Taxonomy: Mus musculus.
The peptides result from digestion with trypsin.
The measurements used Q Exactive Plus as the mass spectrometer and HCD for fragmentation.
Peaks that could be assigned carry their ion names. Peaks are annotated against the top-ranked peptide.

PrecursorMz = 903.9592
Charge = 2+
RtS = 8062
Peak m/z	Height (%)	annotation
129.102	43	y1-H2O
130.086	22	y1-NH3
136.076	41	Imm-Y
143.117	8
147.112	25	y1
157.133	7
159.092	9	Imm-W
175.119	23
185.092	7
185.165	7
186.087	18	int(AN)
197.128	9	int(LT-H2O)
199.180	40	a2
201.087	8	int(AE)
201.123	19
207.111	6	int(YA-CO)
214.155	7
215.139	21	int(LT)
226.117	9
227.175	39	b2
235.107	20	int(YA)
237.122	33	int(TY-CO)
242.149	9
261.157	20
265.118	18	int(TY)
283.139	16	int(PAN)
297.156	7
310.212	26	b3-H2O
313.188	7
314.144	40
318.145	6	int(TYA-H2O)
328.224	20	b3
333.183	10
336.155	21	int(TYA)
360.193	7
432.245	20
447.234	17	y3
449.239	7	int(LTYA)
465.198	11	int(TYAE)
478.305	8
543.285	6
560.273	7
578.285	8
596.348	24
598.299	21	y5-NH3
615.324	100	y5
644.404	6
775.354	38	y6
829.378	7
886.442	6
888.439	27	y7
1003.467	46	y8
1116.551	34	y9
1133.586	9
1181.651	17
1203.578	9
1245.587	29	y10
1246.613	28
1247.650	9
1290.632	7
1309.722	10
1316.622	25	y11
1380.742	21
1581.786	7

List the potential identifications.
LLTYAEIDIC(cam)PANWK
Conf.: 99%

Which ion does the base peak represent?
At m/z 615.324 the ion is y5, which denotes the last 5 residues (PANWK), charge 1+.

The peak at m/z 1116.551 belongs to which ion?
The signal at m/z 1116.551 corresponds to y9, namely the last 9 residues (IDICPANWK), charge 1+.